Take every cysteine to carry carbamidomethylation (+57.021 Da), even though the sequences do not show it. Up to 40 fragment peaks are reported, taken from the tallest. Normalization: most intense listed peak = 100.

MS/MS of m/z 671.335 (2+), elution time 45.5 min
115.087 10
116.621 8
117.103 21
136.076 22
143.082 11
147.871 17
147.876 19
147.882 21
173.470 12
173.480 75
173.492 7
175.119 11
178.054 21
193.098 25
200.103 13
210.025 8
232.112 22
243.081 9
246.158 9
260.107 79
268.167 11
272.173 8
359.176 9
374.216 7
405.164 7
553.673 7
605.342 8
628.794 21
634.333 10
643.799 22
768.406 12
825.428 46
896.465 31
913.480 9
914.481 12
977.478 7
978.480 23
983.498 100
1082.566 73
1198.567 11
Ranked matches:
1. VCVSAGYAVYPR 0.99
Modifications: only the fixed ones; Elemental formula: C60H92N16O17S; Share of listed intensity explained: 49%; Bonds covered: 8 of 11; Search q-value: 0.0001; Precursor neutral mass: 1340.655 Da
Labelled peaks: 136.076 immonium Y, 175.119 y1, 232.112 a2, 260.107 b2, 272.173 y2, 359.176 b3, 605.342 y5, 768.406 y6, 825.428 y7, 896.465 y8, 983.498 y9, 1082.566 y10
Probably co-isolated: AAGYDDLM(ox)IQAR, 2+, precursor 670.32. Ions: 143.082 b2, 200.103 b3, 246.158 y2, 374.216 y3, 634.333 y5, 977.478 y8

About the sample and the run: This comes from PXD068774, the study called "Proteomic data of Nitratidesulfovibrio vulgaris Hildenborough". The sample material stems from Nitratidesulfovibrio vulgaris str. Hildenborough. The digestion used trypsin. Instrument used: Orbitrap Fusion. Fragmentation used: HCD.